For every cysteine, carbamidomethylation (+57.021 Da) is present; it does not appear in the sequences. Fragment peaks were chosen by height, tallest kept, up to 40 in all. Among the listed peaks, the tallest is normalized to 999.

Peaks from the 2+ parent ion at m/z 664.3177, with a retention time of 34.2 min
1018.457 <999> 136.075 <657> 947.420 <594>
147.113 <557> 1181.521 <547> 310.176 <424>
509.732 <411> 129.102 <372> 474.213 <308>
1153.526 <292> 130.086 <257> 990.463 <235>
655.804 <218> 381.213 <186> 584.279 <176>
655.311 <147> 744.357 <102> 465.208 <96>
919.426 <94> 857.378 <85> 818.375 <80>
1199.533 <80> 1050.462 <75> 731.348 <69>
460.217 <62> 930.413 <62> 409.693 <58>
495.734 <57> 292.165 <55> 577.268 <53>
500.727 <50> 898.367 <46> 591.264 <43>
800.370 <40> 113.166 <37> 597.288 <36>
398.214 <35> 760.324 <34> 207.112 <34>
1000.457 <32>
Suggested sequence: PGSRADFSEAYK
Chance of being right: 0.99
Other possibilities: nothing close
Calculated monoisotopic mass: 1326.6204 Da; Bonds covered: 7 of 11; Protein: 2',3'-cyclic-nucleotide 3'-phosphodiesterase (Cnp, P16330); Protein positions: 90-101; Species: Mus musculus; Observed mass: 1326.621 Da; Cleavage: one end was not made by the enzyme; Residues the ladder does not order: P1-R4, A5-D6
Interpreted peaks: 129.102 (y1-H2O); 130.086 (y1-NH3); 136.075 (Imm-Y); 147.113 (y1); 292.165 (y2-H2O); 310.176 (y2); 381.213 (y3); 398.214 (b4); 409.693 (b8++); 465.208 (b9-H2O++); 474.213 (b9++); 500.727 (b10-H2O++); 509.732 (b10++); 584.279 (b6); 591.264 (b11++); 597.288 (y5); 655.311 (prec-H2O++); 655.804 (prec-NH3++); 731.348 (b7); 744.357 (y6); 800.370 (b8-H2O); 818.375 (b8); 919.426 (a9); 930.413 (y8); 947.420 (b9); 990.463 (a10); 1018.457 (b10); 1153.526 (a11); 1181.521 (b11)

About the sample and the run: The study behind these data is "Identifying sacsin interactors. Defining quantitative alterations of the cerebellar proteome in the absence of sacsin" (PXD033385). Species listed for the study: Homo sapiens and Mus musculus. The sample was digested using trypsin. Fragmentation method: HCD.